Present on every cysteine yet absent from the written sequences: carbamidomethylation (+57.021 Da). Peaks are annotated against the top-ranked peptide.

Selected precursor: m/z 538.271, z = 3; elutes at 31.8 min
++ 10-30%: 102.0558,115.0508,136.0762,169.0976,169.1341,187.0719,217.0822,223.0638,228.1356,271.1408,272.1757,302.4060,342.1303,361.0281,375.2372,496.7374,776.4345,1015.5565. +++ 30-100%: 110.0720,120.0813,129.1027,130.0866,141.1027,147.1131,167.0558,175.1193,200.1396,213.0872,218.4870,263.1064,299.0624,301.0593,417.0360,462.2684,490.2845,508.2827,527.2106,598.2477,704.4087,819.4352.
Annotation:
102.0558 → immonium E
141.1027 → a2
169.0976 → b2
175.1193 → y1
342.1303 → PDE internal
375.2372 → y3
462.2684 → y4
508.2827 → y8^2+
527.2106 → b6
598.2477 → b7
704.4087 → y5
819.4352 → y6
1015.5565 → y8
Sequences that fit:
1) APDEGGAPVDK[GG]SSLR (prob. 0.99)
Modifications: a diglycine remnant of ubiquitin on K11
Chemical formula: C66H109N21O26
Monoisotopic mass: 1611.7853 Da
Backbone bonds with an ion: 8 of 14
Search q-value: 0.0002
Source protein: WD repeat-containing protein 81 (WDR81, Q562E7)
Organism: Homo sapiens
Observed mass: 1611.791 Da
Residues the ladder does not order: A1-P2, D3-G6, P8-V9, S13-L14

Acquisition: Species sampled: Homo sapiens. The sample: strain: U2OS; material: cells; treatment: MG132 (proteasome inhibitor); dose: 10 µM; time: 4 h; medium: DMEM with 10% fetal bovine serum; extract: diGly (K-ε-GG) antibody enrichment; fraction: pool P1. Protease for the digest: trypsin. Acquisition: HCD on Q Exactive.